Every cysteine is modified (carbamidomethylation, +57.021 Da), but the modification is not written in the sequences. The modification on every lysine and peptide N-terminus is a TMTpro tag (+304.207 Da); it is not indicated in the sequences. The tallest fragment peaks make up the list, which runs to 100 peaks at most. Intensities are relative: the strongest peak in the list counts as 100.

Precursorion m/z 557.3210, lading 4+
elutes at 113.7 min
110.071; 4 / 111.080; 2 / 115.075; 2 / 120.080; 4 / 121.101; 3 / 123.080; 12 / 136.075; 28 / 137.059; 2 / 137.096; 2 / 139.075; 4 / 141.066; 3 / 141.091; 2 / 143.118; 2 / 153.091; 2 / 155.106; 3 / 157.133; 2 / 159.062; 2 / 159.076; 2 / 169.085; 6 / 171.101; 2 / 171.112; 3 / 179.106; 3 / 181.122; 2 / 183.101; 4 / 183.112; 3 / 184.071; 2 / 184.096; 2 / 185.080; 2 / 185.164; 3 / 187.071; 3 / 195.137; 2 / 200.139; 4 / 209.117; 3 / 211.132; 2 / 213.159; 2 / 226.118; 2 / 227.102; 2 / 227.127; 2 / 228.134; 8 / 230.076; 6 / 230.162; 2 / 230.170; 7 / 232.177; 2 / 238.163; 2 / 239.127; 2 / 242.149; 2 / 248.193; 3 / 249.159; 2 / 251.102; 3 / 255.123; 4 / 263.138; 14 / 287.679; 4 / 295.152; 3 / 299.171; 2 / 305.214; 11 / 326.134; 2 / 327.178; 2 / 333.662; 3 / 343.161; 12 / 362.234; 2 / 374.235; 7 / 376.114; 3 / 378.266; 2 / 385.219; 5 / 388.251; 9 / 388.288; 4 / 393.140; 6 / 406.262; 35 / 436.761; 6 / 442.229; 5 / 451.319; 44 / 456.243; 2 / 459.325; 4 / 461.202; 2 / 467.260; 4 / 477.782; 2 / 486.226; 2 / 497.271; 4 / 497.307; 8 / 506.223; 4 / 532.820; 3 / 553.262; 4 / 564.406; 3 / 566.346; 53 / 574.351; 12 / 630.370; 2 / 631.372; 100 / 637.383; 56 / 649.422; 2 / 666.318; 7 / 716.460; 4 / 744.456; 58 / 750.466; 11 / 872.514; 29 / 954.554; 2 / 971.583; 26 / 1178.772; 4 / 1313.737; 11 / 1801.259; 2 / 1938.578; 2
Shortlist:
1) TPAGLQVLNDYLADK, probability 0.99
Modifications: only the fixed ones | Chemical formula: C88[13C]14H166N20[15N]4O30 | Matched intensity: 71% | Bonds covered: 11 of 14 | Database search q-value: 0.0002 | Neutral mass: 2225.255 Da
Fragment ions: y1 451.319; y2 566.346; y3 637.383; y4 750.466; b1 406.262; b3 574.351; b4 631.372; b5 744.456; b6 872.514; b7 971.583; b10 1313.737; b7-NH3 954.554; a1 378.266; a5 716.460; internal GL-CO 143.118; internal AD-CO 159.076; internal GL 171.112; internal VL-CO 185.164; internal AD 187.071; internal QV-CO 200.139; internal VL 213.159; internal PAG 226.118; internal QV 228.134; internal ND 230.076; internal LQ 242.149; internal GLQ 299.171; internal LND 343.161; internal NDY 393.140; internal VLND 442.229; internal PAGLQ 467.260; internal LNDY 506.223; imm. Y 136.075; intact tag 305.214

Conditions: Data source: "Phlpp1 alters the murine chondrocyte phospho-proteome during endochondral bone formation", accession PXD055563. Sample source (organism): Mus musculus. Proteins were digested with trypsin. The spectra were recorded on Orbitrap Fusion Lumos.